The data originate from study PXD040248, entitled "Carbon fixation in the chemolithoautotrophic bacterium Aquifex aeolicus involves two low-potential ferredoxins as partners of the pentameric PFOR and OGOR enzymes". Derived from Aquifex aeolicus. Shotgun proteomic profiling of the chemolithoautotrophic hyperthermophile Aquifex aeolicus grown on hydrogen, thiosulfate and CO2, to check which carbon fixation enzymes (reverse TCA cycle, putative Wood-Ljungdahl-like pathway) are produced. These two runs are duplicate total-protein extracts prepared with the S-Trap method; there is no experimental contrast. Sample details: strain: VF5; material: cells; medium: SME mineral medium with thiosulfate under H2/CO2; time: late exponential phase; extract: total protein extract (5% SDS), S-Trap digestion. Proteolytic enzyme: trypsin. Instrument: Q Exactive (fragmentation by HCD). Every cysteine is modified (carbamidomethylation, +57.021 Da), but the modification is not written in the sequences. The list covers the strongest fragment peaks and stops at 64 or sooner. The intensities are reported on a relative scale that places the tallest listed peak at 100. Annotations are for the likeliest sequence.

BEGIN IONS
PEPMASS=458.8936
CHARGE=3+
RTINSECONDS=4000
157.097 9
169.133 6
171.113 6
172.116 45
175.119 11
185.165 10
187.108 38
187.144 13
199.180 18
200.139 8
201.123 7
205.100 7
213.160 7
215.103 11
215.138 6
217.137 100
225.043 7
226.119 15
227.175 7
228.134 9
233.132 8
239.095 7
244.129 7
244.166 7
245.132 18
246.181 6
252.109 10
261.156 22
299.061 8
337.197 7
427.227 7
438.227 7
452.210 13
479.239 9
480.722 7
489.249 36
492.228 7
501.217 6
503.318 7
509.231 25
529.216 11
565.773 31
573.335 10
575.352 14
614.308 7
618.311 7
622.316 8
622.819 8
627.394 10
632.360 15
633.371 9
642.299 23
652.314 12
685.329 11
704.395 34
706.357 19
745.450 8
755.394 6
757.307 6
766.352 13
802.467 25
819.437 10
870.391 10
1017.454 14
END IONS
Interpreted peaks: y2+ +NK 261.156 | y4+ +PM 489.249 | y5+ +Y 652.314 | y6+ +N 766.352 | y7++ +H 452.210 | y8++ +G 480.722 | y9+ +G 1017.454 | y9++ 509.231 | y10++ +L 565.773 | y11++ +L 622.316 | b2+ +ML 245.132 | y2-NH3+ 244.129 | a2+ 217.137 | internal-LGG 228.134 | internal-GGH 252.109 | y11++ 13C 622.819
ID: MLLGGHNYPMNK
Conf.: high, 99%
Modified residues: none | Error: +0.4 ppm | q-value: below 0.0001 | From protein: Beta lactamase (cphA2, O67103) | Location: 232-243 | Species: Aquifex aeolicus | Observed mass: 1373.659 Da | Order not shown by the fragments: P9-M10, N11-K12
Looks chimeric with: LGIEATAIK [z=2] - b2+ 171.113 | y5+ 503.318 | y6+ 632.360 | y7+ 745.450 | y8+ 802.467